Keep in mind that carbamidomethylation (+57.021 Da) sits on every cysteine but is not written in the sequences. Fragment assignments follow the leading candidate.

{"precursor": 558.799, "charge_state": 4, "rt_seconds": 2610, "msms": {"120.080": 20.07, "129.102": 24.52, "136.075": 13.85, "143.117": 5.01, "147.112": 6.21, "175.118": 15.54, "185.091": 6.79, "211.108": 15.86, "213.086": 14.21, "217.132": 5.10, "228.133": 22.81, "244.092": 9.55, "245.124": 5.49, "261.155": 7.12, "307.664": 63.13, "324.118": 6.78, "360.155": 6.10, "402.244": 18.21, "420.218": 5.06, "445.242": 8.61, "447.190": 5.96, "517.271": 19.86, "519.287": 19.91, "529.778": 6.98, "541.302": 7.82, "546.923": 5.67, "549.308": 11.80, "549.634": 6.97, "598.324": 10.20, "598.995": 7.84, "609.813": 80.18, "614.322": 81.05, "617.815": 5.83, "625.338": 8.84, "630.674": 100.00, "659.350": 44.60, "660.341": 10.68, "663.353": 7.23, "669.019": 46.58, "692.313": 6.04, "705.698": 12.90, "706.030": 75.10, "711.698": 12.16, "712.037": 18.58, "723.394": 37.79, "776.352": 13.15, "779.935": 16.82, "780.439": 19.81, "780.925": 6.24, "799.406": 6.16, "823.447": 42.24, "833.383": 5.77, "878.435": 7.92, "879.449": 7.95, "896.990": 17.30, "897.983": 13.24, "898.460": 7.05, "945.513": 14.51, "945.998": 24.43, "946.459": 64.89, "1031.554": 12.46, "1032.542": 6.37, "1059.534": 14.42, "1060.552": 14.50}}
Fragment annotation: 175.118 is y1; 519.287 is y5; 878.435 is y8; 609.813 is y11^2; 659.350 is y12^2; 723.394 is y13^2; 779.935 is y14^2; 823.447 is y15^2; 549.308 is y15^3; 896.990 is y16^2; 598.324 is y16^3; 945.513 is y17^2; 630.674 is y17^3; 669.019 is y18^3; 711.698 is y19^3; 228.133 is b2; 445.242 is y4-NH3; 211.108 is b2-NH3; 898.460 is b8-NH3; 185.091 is int. PS; 213.086 is int. DP; 244.092 is int. QD; 360.155 is int. DPF; 120.080 is immonium F; 712.037 is y19^3 13C; 780.439 is y14^2 13C
Peptide call: VQDPFSLKVPSRPFDGSVTR, 0.99
Mods: none
Monoisotopic mass: 2231.1699 Da
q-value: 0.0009
Protein: BEN domain-containing protein (CELE_F12F6.1, G5EE62)
Taxon: Caenorhabditis elegans
Observed mass: 2231.167 Da
Order not shown by the fragments: P10-R12, P13-D15, G16-T19

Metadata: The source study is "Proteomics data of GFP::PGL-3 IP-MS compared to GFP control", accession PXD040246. The sample material stems from Caenorhabditis elegans. Recorded for this sample: material: embryos; treatment: heat stress (26 °C); extract: GFP-Trap immunoprecipitation. Proteolytic enzyme: trypsin. These are HCD spectra acquired on Orbitrap Exploris 480.